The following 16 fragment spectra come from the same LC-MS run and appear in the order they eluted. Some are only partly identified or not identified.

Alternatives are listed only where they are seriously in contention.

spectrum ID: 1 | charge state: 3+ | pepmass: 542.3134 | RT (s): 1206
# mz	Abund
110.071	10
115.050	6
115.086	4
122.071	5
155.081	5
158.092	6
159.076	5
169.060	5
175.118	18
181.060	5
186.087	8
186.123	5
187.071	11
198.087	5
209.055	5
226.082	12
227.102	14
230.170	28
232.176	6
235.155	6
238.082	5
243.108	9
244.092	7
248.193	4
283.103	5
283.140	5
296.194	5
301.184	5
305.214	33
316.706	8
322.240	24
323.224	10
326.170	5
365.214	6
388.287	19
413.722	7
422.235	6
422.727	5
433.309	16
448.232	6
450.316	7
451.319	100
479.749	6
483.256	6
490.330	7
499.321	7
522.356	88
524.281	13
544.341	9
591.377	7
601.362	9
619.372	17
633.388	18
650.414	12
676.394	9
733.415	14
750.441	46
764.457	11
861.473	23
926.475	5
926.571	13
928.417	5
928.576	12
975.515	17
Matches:
  K[+304.2071]GEGGQNQAK[+304.2071], very likely, 95%
Fragment ions: {"y1": 451.319, "y2": 522.356, "tag ion": 305.214, "b6": 861.473, "y3-NH3": 633.388, "b7": 975.515, "b3": 619.372, "y1-H2O": 433.309, "b5": 733.415, "GEG-H2O internal": 226.082, "y3": 650.414, "GE internal": 187.071, "y4": 764.457, "b3-H2O": 601.362, "QN internal": 243.108, "b4": 676.394, "GQ internal": 186.087, "b2": 490.330, "a3": 591.377, "GEG internal": 244.092, "GG internal": 115.050, "b7-NH3^2": 479.749, "b6-H2O^2": 422.235, "GQ-CO internal": 158.092, "GE-CO internal": 159.076, "b6-NH3^2": 422.727, "b3-H2O^2": 301.184, "GE-H2O internal": 169.060}

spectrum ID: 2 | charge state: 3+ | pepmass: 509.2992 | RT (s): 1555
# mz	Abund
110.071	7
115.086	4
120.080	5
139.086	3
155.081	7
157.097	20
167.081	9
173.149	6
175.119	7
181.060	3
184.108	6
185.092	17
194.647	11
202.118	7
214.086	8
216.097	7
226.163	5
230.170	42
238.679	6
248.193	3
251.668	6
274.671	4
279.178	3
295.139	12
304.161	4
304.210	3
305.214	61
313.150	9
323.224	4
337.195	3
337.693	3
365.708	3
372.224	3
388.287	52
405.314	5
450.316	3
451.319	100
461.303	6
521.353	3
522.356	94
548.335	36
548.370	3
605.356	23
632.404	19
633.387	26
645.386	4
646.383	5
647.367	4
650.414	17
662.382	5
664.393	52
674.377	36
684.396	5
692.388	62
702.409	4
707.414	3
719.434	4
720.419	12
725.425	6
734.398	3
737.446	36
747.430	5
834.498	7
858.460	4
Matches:
  K[+304.2071]DGSPSQAK[+304.2071], very likely, 85%
  [+304.2071]-KDGSPSQAK[+304.2071], long shot, 10%
Fragment ions, assuming the first: {"y1": 451.319, "y2": 522.356, "b4": 692.388, "tag ion": 305.214, "a4": 664.393, "y4": 737.446, "b2": 548.335, "b4-H2O": 674.377, "y3-NH3": 633.387, "b3": 605.356, "SP-CO internal": 157.097, "y3-H2O": 632.404, "y3": 650.414, "SP internal": 185.092, "y4-NH3": 720.419, "PSQ-H2O internal": 295.139, "SP-H2O internal": 167.081, "PSQ internal": 313.150, "y5": 834.498, "SQ internal": 216.097, "y1^2": 226.163, "a1": 405.314, "y4-H2O": 719.434, "b6-H2O": 858.460, "b2^2": 274.671, "b4-H2O^2": 337.693}

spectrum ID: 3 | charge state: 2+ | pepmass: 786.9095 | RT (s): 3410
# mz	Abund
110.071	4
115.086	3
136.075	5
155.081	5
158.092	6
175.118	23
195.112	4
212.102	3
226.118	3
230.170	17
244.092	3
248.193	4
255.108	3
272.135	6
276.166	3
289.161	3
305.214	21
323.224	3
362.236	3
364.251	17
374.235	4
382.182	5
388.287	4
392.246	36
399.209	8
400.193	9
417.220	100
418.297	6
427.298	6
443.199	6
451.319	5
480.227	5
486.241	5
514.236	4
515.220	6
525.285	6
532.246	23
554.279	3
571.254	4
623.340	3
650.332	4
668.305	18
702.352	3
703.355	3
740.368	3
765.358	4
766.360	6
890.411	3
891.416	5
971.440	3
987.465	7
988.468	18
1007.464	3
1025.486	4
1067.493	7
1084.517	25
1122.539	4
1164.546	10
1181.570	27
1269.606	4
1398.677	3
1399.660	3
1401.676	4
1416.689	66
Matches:
  [+304.2071]-SPPPGMGLN[+0.9840]QNR, near certain, 99%
Fragment ions: {"y3": 417.220, "b1": 392.246, "y11": 1181.570, "y10": 1084.517, "y4": 532.246, "y1": 175.118, "tag ion": 305.214, "a1": 364.251, "y11-NH3": 1164.546, "y3-NH3": 400.193, "y3-H2O": 399.209, "y9": 987.465, "y10-NH3": 1067.493, "y4-NH3": 515.220, "y1-NH3": 158.092, "y2-NH3": 272.135, "PPPGM internal": 480.227, "PG internal": 155.081, "y4-H2O": 514.236, "PGMGLN[+0.9840] internal": 571.254, "PP internal": 195.112, "y2": 289.161, "y6": 702.352, "y8": 890.411, "N[+0.9840]Q internal": 244.092}

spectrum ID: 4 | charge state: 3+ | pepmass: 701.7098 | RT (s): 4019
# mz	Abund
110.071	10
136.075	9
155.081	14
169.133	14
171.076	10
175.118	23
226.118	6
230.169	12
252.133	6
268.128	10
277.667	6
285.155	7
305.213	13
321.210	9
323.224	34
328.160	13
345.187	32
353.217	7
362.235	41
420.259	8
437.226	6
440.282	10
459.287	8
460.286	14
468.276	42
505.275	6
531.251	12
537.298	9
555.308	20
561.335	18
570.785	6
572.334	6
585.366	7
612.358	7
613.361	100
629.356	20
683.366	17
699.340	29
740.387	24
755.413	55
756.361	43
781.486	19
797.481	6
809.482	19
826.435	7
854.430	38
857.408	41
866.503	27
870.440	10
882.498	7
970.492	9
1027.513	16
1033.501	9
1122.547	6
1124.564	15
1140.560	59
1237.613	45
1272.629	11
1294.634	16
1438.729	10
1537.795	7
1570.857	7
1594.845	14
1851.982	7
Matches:
  [+304.2071]-GPPGPVGPP[+15.9949]GLTGPAGEP[+15.9949]GR, likely, 75%
Fragment ions: {"b4": 613.361, "y12": 1140.560, "y13": 1237.613, "y8": 756.361, "y9": 857.408, "b1": 362.235, "y3": 345.187, "y7": 699.340, "b7": 866.503, "y1": 175.118, "b6": 809.482, "a6": 781.486, "y14": 1294.634, "y11": 1027.513, "PG internal": 155.081, "tag ion": 305.213, "y3-NH3": 328.160, "y5": 531.251, "P[+15.9949]G internal": 171.076, "GPP[+15.9949] internal": 268.128, "y10": 970.492, "b2": 459.287, "a4": 585.366, "PPGPVG internal": 505.275, "y12^2": 570.785, "y12-H2O": 1122.547, "GPA internal": 226.118, "PPG internal": 252.133}

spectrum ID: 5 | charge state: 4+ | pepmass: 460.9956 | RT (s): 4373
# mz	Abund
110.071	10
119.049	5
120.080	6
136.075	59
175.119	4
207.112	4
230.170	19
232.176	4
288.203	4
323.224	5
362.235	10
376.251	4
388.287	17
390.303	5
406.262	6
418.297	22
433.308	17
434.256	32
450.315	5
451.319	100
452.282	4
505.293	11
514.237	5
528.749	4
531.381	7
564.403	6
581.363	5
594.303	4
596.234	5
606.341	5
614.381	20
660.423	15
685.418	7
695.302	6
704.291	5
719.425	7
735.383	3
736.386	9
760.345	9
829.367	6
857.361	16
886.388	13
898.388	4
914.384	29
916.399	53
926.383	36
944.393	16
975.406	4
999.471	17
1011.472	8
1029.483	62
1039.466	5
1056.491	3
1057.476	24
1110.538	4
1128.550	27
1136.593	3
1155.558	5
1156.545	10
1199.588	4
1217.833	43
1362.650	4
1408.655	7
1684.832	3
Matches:
  [+304.2071]-EAAENSLVAYK[+304.2071] and a calcium ion in place of two protons (+37.947 Da), position not fixed by the fragments, very likely, 90%
Fragment ions: {"y1": 451.319, "a7": 1029.483, "immonium Y": 136.075, "a6": 916.399, "b6-H2O": 926.383, "b1": 434.256, "a8": 1128.550, "b7": 1057.476, "y2": 614.381, "y1-H2O": 433.308, "b6": 944.393, "b5": 857.361, "b2": 505.293, "b8": 1156.545, "y3": 685.418, "a5": 829.367, "a1": 406.262, "b7-H2O": 1039.466}

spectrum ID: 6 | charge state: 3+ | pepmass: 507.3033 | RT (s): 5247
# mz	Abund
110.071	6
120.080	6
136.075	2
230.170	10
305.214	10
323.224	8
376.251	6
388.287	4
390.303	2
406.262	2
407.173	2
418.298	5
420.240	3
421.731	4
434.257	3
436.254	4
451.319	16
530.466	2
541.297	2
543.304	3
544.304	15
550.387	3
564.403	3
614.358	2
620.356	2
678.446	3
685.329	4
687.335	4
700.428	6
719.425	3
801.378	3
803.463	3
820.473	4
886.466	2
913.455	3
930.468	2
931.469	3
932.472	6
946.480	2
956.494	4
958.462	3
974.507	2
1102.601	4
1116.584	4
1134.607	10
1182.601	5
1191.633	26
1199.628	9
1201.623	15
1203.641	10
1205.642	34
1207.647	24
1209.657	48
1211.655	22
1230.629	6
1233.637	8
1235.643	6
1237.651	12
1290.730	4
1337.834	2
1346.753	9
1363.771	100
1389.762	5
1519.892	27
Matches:
  [+304.2071]-LSSLDNLK[+304.2071] plus a sodium ion in place of a proton (+21.982 Da), site not determined, toss-up, 40%
Fragment ions: {"precursor": 1519.892, "y1": 451.319, "tag ion": 305.214, "b1": 418.298, "b6": 956.494, "y7": 1102.601, "y3": 678.446, "y2": 564.403, "a1": 390.303}

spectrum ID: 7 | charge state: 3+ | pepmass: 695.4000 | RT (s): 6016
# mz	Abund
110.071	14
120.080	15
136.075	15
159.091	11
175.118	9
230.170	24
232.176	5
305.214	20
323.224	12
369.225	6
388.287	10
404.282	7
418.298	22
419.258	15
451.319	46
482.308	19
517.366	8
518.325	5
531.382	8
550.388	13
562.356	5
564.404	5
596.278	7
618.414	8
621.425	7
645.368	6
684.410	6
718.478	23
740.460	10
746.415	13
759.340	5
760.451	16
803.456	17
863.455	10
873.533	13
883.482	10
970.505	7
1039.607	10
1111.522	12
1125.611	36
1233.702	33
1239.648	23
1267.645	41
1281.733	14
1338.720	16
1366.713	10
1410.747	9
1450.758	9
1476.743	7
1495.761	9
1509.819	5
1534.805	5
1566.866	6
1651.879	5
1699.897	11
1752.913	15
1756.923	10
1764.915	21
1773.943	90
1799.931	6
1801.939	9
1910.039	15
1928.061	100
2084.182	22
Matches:
  [+304.2071]-NVGLDIEAEVPAVK[+304.2071] with a sodium ion in place of a proton (+21.982 Da) (unlocalised), very likely, 90%
Fragment ions: {"y1": 451.319, "b9": 1267.645, "y4": 718.478, "a9": 1239.648, "precursor": 2084.182, "tag ion": 305.214, "b5": 803.456, "a10": 1338.720, "b1": 419.258, "y9": 1281.733, "y2": 550.388, "y11-H2O^2": 746.415, "b10": 1366.713, "y7": 1039.607, "y3": 621.425, "y12": 1566.866, "b2": 518.325, "b12": 1534.805}

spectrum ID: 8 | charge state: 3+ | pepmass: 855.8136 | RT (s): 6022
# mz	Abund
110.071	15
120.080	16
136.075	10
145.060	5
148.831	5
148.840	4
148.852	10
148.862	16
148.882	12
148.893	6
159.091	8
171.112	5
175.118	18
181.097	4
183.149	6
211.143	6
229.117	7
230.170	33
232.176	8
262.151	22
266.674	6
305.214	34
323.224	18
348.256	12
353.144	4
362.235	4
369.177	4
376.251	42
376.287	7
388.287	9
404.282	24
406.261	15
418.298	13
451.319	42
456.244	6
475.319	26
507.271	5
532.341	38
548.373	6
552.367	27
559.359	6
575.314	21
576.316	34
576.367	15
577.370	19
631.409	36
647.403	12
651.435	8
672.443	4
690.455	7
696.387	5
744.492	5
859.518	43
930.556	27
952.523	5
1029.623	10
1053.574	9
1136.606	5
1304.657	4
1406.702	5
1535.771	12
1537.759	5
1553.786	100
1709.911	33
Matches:
  [+304.2071]-VQVLDAVPTN[+0.9840]GLTDADVTK[+304.2071], very likely, 90%
Fragment ions: {"b5": 859.518, "y1": 451.319, "b2": 532.341, "b3": 631.409, "tag ion": 305.214, "y2": 552.367, "b6": 930.556, "b1": 404.282, "y8-NH3^2": 575.314, "b7": 1029.623, "y7": 1053.574, "y3": 651.435, "a1": 376.287, "QVLD internal": 456.244, "b4": 744.492, "y6": 952.523}

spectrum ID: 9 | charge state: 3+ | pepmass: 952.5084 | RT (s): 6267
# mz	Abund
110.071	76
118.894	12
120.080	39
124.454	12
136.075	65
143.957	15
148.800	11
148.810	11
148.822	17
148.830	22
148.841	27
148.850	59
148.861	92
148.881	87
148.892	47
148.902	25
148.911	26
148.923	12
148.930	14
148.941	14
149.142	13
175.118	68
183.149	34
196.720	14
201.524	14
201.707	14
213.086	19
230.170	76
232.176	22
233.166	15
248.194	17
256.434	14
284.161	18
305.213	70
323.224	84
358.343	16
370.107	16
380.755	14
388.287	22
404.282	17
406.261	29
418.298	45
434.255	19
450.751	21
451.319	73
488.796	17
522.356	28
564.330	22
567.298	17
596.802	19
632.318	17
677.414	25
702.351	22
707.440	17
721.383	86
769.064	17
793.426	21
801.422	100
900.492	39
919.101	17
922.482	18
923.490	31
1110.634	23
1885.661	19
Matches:
  [+304.2071]-HEMVVYEAASAIVNLPGC[+57.0215]SAK[+304.2071] isolated at M+1, very likely, 85%
Fragment ions: {"b4": 801.422, "immonium H": 110.071, "y1": 451.319, "tag ion": 305.213, "immonium Y": 136.075, "b5": 900.492, "y6": 923.490, "y2": 522.356, "b3": 702.351, "b5^2": 450.751, "b7^2": 596.802, "y8-NH3^2": 567.298, "b8^2": 632.318}

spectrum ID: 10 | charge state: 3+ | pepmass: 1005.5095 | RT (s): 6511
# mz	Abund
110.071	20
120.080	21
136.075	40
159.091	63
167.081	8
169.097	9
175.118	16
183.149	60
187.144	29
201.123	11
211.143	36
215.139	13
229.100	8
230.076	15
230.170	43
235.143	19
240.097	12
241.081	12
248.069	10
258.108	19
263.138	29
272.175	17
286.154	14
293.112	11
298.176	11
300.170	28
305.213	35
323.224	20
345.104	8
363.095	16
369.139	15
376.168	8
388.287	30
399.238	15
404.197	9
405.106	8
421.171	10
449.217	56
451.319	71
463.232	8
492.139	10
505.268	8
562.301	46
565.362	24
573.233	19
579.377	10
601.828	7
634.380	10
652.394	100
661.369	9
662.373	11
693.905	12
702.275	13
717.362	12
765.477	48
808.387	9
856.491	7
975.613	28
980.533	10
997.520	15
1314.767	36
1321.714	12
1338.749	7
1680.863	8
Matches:
  YVWLVYEQEQPLSC[+57.0215]DEPILSNK[+304.2071], very likely, 90%
Fragment ions: {"y3": 652.394, "y1": 451.319, "immonium W": 159.091, "PL-CO internal": 183.149, "b3": 449.217, "y4": 765.477, "b4": 562.301, "immonium Y": 136.075, "PL internal": 211.143, "tag ion": 305.213, "b2": 263.138, "y6": 975.613, "WL internal": 300.170, "y2": 565.362, "a2": 235.143, "PLSC[+57.0215]D internal": 573.233, "EQ internal": 258.108, "WL-CO internal": 272.175, "SC[+57.0215]D internal": 363.095, "VWL internal": 399.238, "VW internal": 286.154, "PLSC[+57.0215]DE internal": 702.275, "EQ-H2O internal": 240.097, "PLS internal": 298.176, "YE internal": 293.112, "LS internal": 201.123, "y3-H2O": 634.380, "YEQ internal": 421.171, "SC[+57.0215]DE internal": 492.139, "SC[+57.0215] internal": 248.069, "b5": 661.369, "C[+57.0215]DE internal": 405.106, "LVYE internal": 505.268, "y8-NH3^2": 601.828}

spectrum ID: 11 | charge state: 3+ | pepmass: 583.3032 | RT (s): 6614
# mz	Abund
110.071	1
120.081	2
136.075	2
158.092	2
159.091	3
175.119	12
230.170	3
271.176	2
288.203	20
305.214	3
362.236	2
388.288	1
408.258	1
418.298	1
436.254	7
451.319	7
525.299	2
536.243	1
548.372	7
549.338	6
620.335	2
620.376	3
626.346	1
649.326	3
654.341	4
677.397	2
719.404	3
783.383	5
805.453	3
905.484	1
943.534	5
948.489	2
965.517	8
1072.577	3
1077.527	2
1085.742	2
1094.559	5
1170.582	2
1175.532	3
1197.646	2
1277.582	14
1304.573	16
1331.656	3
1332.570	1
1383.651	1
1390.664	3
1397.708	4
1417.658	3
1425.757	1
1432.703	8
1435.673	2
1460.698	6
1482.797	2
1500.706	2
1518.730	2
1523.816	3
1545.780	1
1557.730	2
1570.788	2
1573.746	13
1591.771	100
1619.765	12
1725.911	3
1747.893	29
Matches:
  [+304.2071]-GYEEWLLNEIR, carrying a sodium ion in place of a proton (+21.982 Da) at an undetermined site, very likely, 90%
Fragment ions: {"precursor": 1747.893, "y2": 288.203, "y1": 175.119, "a9": 1432.703, "b9": 1460.698, "y7": 943.534, "y8": 1094.559, "b3": 654.341, "b8": 1331.656, "tag ion": 305.214, "immonium W": 159.091, "b2": 525.299, "immonium Y": 136.075, "y8-NH3": 1077.527, "y2-NH3": 271.176, "y1-NH3": 158.092, "b1": 362.236, "a3": 626.346}

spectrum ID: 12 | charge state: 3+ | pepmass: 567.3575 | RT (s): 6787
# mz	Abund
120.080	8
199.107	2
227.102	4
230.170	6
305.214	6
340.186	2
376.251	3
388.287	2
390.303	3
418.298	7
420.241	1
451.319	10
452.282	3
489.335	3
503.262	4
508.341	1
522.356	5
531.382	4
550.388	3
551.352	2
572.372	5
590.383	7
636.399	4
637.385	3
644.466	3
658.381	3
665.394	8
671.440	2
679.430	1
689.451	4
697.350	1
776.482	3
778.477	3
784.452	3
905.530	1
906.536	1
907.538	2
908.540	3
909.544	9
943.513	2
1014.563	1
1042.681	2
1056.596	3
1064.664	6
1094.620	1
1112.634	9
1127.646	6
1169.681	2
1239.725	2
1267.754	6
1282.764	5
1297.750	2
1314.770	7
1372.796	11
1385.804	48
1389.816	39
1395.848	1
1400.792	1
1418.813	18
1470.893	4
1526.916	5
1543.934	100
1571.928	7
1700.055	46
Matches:
  [+304.2071]-ILILGLDGAGK[+304.2071] with a sodium ion in place of a proton (+21.982 Da); the site is not settled, toss-up, 40%
Fragment ions: {"precursor": 1700.055, "y1": 451.319, "b1": 418.298, "b7": 1064.664, "tag ion": 305.214, "y10": 1282.764, "b2": 531.382, "y4": 636.399, "a1": 390.303, "y8": 1056.596, "b3": 644.466, "y9": 1169.681, "y7": 943.513, "y2": 508.341}

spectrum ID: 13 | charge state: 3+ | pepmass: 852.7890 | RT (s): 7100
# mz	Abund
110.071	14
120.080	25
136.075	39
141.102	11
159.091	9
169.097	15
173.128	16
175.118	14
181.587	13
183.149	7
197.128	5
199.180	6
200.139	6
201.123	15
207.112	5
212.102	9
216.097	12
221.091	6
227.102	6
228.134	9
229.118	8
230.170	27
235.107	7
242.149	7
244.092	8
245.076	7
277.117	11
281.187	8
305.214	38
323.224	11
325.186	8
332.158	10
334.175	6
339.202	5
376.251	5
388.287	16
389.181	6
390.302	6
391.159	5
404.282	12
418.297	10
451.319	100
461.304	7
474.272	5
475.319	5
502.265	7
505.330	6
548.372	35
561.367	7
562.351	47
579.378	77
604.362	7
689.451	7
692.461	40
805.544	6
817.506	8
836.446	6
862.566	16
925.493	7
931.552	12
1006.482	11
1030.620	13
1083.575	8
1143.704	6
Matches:
  SLSQSFENLLDEPAYGLIQK[+304.2071], very likely, 90%
Fragment ions: {"y1": 451.319, "y2": 579.378, "y2-NH3": 562.351, "y3": 692.461, "immonium Y": 136.075, "tag ion": 305.214, "immonium F": 120.080, "a2": 173.128, "y5": 862.566, "PA internal": 169.097, "b2": 201.123, "SQ internal": 216.097, "b9": 1006.482, "PA-CO internal": 141.102, "FE internal": 277.117, "PAY internal": 332.158, "NL internal": 228.134, "EN internal": 244.092, "LD internal": 229.118, "y2-H2O": 561.367, "IQ internal": 242.149, "DE internal": 245.076, "SF internal": 235.107, "PAYGL internal": 502.265, "NL-CO internal": 200.139, "EP internal": 227.102, "y4": 805.544, "PAYG internal": 389.181, "YG internal": 221.091, "YGL internal": 334.175, "SF-CO internal": 207.112, "FEN internal": 391.159}

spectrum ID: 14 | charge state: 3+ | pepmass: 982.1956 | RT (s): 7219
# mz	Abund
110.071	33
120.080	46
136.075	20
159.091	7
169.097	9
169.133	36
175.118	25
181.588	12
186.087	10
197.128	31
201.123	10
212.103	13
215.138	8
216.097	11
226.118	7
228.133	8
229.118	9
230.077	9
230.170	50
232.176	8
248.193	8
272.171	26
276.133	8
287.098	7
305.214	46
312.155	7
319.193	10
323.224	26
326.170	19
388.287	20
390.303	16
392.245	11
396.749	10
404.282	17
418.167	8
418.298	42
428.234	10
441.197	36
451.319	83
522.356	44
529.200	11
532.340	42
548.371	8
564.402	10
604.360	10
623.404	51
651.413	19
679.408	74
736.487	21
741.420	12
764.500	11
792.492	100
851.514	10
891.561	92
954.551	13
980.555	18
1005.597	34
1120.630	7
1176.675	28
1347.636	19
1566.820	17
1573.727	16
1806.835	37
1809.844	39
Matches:
  [+304.2071]-INFLVNN[+0.9840]GGGQFMAPVEDITAK[+304.2071], very likely, 90%
Fragment ions: {"b4": 792.492, "b5": 891.561, "y1": 451.319, "b3": 679.408, "y3": 623.404, "immonium F": 120.080, "tag ion": 305.214, "y2": 522.356, "b2": 532.340, "b1": 418.298, "PV-CO internal": 169.133, "PVED internal": 441.197, "b6": 1005.597, "PV internal": 197.128, "y8": 1176.675, "y4": 736.487, "PVE internal": 326.170, "a3": 651.413, "y6": 980.555, "b12": 1566.820, "a1": 390.303, "a4": 764.500, "GQ internal": 186.087, "y5": 851.514, "VE-CO internal": 201.123, "AP internal": 169.097, "NN[+0.9840] internal": 230.077, "VE internal": 229.118, "QF internal": 276.133, "IT internal": 215.138, "b7": 1120.630, "NN[+0.9840]G internal": 287.098}

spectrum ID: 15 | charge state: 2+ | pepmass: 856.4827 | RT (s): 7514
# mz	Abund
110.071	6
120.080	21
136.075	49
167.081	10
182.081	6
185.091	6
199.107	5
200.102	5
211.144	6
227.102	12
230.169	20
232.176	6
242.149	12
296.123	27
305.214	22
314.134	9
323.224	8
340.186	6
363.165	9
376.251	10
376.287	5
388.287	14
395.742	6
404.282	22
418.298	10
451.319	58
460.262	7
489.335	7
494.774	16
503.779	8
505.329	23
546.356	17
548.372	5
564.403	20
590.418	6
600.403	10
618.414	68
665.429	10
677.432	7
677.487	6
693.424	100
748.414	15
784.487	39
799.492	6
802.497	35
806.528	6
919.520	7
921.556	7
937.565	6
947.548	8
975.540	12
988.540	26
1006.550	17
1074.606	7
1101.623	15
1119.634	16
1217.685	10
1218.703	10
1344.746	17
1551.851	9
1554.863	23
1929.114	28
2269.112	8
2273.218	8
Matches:
  [+304.2071]-ALGFPESLVIQAY, near certain, 99%
Fragment ions: {"b4": 693.424, "immonium Y": 136.075, "PES-H2O internal": 296.123, "b7-H2O": 988.540, "tag ion": 305.214, "immonium F": 120.080, "b3": 546.356, "b7": 1006.550, "b8": 1119.634, "b8-H2O": 1101.623, "b9": 1218.703, "a4": 665.429, "b1": 376.251, "y3-H2O": 363.165, "PES internal": 314.134, "b6": 919.520, "b2": 489.335, "y1": 182.081}

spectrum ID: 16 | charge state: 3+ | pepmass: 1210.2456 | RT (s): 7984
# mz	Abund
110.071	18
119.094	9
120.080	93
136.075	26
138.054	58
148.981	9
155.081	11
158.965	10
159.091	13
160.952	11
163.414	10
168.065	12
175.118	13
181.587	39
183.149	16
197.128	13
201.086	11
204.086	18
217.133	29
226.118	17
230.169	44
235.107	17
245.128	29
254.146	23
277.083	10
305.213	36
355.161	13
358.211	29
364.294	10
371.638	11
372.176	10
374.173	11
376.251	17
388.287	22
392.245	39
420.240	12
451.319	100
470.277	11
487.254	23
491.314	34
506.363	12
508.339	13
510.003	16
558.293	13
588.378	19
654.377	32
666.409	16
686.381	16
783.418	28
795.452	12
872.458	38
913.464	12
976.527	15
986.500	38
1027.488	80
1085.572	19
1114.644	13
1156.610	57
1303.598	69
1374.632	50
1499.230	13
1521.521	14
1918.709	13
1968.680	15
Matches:
  [+304.2071]-SVYEEDFEAPFLEMSAEFFQMESQK[+304.2071] isolated at M+2, very likely, 90%
Fragment ions: {"y1": 451.319, "immonium F": 120.080, "b6": 1027.488, "b8": 1303.598, "b9": 1374.632, "b1": 392.245, "tag ion": 305.213, "b2": 491.314, "b3": 654.377, "PFL internal": 358.211, "b4": 783.418, "immonium Y": 136.075, "PFLE internal": 487.254, "y3": 666.409, "y4": 795.452, "LEM internal": 374.173}

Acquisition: The sample was taken from Mus musculus. The sample: material: chondrocytes; extract: total protein (unenriched); fraction: 12. The enzyme used for digestion was trypsin. Acquired on Orbitrap Fusion Lumos.